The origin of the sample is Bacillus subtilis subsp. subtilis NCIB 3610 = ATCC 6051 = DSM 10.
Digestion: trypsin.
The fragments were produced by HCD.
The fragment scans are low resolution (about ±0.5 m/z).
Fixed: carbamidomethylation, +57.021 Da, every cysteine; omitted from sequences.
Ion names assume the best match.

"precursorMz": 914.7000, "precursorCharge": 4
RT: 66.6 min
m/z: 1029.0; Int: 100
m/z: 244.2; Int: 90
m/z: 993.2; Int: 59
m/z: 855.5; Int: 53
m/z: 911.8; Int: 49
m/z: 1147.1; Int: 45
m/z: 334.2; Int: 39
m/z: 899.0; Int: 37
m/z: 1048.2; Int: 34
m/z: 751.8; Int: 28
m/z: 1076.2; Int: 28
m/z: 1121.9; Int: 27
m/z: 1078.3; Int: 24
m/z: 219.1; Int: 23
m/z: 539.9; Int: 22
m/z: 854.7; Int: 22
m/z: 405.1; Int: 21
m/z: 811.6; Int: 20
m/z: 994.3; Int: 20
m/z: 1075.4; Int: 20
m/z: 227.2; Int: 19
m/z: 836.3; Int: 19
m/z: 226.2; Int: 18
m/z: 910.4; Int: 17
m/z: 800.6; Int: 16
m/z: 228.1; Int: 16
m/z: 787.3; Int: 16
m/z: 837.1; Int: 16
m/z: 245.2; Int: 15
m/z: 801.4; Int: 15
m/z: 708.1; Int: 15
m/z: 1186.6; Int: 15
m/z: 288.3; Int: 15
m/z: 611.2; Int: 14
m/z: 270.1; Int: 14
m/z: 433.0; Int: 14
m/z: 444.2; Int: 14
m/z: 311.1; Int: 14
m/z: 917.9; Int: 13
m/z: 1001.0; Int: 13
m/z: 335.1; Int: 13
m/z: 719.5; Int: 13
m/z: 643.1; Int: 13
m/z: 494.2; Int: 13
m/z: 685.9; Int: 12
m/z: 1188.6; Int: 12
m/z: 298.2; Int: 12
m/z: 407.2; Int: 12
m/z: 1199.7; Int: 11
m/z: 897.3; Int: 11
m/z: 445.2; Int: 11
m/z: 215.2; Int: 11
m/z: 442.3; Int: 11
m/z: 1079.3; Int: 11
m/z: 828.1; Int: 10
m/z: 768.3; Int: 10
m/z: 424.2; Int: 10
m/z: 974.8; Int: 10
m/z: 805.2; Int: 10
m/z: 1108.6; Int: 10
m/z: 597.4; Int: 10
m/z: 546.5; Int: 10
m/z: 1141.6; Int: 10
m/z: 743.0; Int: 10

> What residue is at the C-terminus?
Residue: lysine (K).

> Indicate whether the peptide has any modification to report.
Yes. To report: oxidation on M2.

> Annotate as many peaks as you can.
m/z 244.2: y(2)
m/z 407.2: y(3)
m/z 494.2: y(4)
m/z 539.9: y(9)++
m/z 597.4: y(10)++
m/z 811.6: y(14)++
m/z 911.8: y(16)++
m/z 993.2: y(17)++
m/z 1078.3: y(19)++
m/z 1121.9: y(20)++
m/z 1186.6: y(21)++
m/z 1075.4: y(28)+++
m/z 1147.1: y(30)+++
m/z 219.1: b(2)
m/z 334.2: b(3)
m/z 433.0: b(4)
m/z 917.9: b(16)++
m/z 974.8: b(17)++
m/z 226.2: y(2)-H2O
m/z 227.2: y(2)-NH3
m/z 897.3: b(8)-H2O
m/z 708.1: b(12)++ or b(19)+++
m/z 910.4: parent-H2O++++

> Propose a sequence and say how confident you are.
AM(ox)DVCANHKIEESVAYLSSIIDDVRESISYPK [99%]

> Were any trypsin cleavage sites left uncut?
Cleavage did not occur after K9 and R25; the total is 2.

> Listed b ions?
b2, b3, b4, b16 and b17.

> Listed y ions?
y2, y3, y4, y9, y10, y14, y16, y17, y19, y20, y21, y28 and y30.